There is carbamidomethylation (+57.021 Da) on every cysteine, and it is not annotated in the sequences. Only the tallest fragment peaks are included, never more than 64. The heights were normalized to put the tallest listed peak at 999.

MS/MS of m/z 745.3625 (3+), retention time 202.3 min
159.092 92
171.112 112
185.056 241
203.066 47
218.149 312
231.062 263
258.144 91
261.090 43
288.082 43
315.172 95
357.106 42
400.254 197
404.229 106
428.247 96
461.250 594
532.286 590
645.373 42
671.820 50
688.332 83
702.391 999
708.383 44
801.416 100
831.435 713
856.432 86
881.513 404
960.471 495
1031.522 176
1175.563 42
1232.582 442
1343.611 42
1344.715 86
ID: GLSGLMESVQGGSAEEGLAGWAK
Conf.: high
Mass error: -1.3 ppm | Share of listed intensity explained: 80% | Backbone bonds with an ion: 15 of 22 | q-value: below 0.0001 | Precursor neutral mass: 2233.066 Da | Order not shown by the fragments: G1-L2, G4-L5, M6-E7, S8-Q10, G12-S13, A22-K23
Marked peaks:
159.092	Imm-W
171.112	b2
218.149	y2
258.144	b3
261.090	internal-ME
400.254	a5
404.229	y3
428.247	b5
461.250	y4
532.286	y5
645.373	y6
671.820	y14-H2O 2+
688.332	b7
702.391	y7
831.435	y8
856.432	b9-H2O
960.471	y9
1031.522	y10
1175.563	y12
1232.582	y13
1343.611	y14-NH3

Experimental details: Organism: Pseudomonas putida KT2440. The peptides result from digestion with trypsin. The data come from LTQ Orbitrap XL.